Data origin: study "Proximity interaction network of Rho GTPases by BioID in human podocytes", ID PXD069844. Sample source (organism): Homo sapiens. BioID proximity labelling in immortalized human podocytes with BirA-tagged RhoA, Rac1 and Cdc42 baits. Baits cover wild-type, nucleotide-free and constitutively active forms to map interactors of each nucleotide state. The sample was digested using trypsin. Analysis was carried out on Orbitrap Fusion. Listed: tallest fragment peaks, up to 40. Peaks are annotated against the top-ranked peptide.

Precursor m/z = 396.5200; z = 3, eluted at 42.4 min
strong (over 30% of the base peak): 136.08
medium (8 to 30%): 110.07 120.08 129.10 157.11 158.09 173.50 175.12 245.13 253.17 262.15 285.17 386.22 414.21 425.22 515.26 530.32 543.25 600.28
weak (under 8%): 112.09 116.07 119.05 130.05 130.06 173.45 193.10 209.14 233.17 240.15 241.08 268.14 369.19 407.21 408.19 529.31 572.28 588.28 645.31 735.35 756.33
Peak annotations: 175.12 y1 +R, 262.15 y2 +S, 425.22 y3 +Y, 588.28 y4 +Y, 645.31 y5 +G, 285.17 b2 +RQ, 414.21 b3 +E, 543.25 b4 +E, 600.28 b5 +G, 157.11 y1-H2O, 158.09 y1-NH3, 245.13 y2-NH3, 407.21 y3-H2O, 408.19 y3-NH3, 268.14 b2-NH3, 386.22 a3, 515.26 a4, 572.28 a5, 112.09 Imm-R-NH3, 136.08 Imm-Y
First choice: RQEEGYYSR
Probability: 99%
Elemental formula: C50H74N16O18
Monoisotopic mass: 1186.5367 Da
Mass error: +1.2 ppm
Measured neutral mass: 1186.538 Da